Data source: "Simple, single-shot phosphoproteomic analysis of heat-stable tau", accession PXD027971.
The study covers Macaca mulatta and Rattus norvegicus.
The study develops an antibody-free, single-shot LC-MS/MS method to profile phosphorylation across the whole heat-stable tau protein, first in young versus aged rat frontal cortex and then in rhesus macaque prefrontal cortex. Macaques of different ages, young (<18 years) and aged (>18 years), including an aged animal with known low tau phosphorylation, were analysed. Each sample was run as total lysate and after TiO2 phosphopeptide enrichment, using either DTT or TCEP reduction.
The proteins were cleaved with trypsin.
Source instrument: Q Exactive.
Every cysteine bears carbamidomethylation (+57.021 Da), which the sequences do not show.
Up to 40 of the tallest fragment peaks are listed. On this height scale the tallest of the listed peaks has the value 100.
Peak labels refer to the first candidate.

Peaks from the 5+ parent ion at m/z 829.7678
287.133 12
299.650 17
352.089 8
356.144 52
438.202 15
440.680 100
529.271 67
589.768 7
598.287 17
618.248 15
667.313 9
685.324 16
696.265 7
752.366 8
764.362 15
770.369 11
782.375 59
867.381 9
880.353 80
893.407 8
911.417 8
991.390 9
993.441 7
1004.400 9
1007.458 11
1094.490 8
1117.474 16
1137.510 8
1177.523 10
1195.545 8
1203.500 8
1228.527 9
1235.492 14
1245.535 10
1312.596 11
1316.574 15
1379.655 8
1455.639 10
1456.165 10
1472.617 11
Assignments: {"y4": 529.271, "y5": 696.265, "y7": 880.353, "y7^2": 440.680, "y10": 1235.492, "y10^2": 618.248, "b3": 287.133, "y5-H3PO4": 598.287, "y5-H3PO4^2": 299.650, "y6-H3PO4": 685.324, "y7-H3PO4": 782.375, "y8-H3PO4": 911.417, "y8-H2O": 991.390, "y10-H3PO4": 1137.510, "internal PSS[+79.9663]": 352.089, "internal PEE": 356.144}
Peptide matches:
  ASQPSPPAHEAGYSTLAQSYTSDHPSELPEEPSS[+79.9663]PQER [60%]
  something unlisted [40%]
Observed mass: 4143.803 Da